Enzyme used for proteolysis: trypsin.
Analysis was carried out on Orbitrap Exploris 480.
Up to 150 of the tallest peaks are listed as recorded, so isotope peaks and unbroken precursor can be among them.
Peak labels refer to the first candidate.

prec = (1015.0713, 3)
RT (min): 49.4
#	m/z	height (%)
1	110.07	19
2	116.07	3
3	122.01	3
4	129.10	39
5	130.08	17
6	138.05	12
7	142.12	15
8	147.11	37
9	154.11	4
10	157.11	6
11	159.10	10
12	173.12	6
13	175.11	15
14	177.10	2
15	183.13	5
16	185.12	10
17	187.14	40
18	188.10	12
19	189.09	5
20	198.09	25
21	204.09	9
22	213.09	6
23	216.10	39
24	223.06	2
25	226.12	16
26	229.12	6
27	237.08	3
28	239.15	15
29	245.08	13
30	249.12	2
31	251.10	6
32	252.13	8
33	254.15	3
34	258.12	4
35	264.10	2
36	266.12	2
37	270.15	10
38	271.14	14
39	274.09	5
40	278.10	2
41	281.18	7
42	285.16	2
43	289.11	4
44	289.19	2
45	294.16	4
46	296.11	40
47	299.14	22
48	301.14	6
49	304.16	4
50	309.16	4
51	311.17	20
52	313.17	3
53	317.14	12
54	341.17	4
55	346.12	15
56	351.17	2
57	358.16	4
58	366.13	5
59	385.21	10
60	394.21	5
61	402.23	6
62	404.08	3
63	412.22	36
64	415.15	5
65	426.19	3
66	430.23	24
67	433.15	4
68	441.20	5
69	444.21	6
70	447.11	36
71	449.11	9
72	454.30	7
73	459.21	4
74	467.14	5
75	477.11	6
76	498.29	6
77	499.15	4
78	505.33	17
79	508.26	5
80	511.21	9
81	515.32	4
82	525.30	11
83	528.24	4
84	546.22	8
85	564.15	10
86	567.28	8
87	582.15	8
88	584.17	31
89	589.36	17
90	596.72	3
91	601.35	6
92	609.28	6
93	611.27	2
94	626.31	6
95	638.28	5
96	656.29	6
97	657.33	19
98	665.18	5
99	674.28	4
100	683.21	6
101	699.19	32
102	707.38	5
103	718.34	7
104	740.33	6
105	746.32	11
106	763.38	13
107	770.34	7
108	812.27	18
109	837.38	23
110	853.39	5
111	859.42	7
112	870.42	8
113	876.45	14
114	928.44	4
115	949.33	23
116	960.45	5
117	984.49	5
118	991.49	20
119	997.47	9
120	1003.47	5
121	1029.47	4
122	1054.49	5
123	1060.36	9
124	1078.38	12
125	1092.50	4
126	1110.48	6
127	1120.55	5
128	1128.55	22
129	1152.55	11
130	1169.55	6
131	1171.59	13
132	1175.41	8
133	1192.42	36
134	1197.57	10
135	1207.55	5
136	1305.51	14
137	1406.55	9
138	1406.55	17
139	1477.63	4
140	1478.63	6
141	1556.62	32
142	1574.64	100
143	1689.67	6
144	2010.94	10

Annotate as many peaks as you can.
- 147.11: y1 +K
- 296.11: y2 +C(mmts)
- 447.11: y3 +C(triox)
- 584.17: y4 +H
- 699.19: y5 +D
- 812.27: y6 +I
- 949.33: y7 +H
- 1078.38: y8 +E
- 1192.42: y9 +N
- 596.72: y9++
- 1305.51: y10 +I
- 1406.55: y11 +T
- 1574.64: y13 +PA
- 1689.67: y14 +D
- 430.23: b4
- 278.10: y2-H2O
- 1060.36: y8-H2O
- 1175.41: y9-NH3
- 1556.62: y13-H2O
- 311.17: b3-H2O
- 412.22: b4-H2O
- 525.30: b5-H2O
- 870.42: b8-H2O
- 402.23: a4
- 270.15: internal-PAT
- 299.14: internal-TNT-H2O
- 317.14: internal-TNT
- 346.12: internal-DET
- 358.16: internal-IDE
- 433.15: internal-SETD
- 444.21: internal-NTID
- 459.21: internal-TIDE
- 626.31: internal-PATINE
- 110.07: imm(H)

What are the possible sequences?
LTNTIDETC(mmts)SETDPATINEHIDHC(triox)C(mmts)K [90%]

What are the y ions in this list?
y1, y2, y3, y4, y5, y6, y7, y8, y9, y10, y11, y13 and y14.

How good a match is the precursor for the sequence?
The theoretical value, m/z 1015.0746, yields a relative error of -3.3 ppm.

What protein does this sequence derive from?
Serum albumin 2 (EOD39_11471, A0A662YVA5, Acipenser ruthenus), residues 517 to 542 (shared; other genes: 1).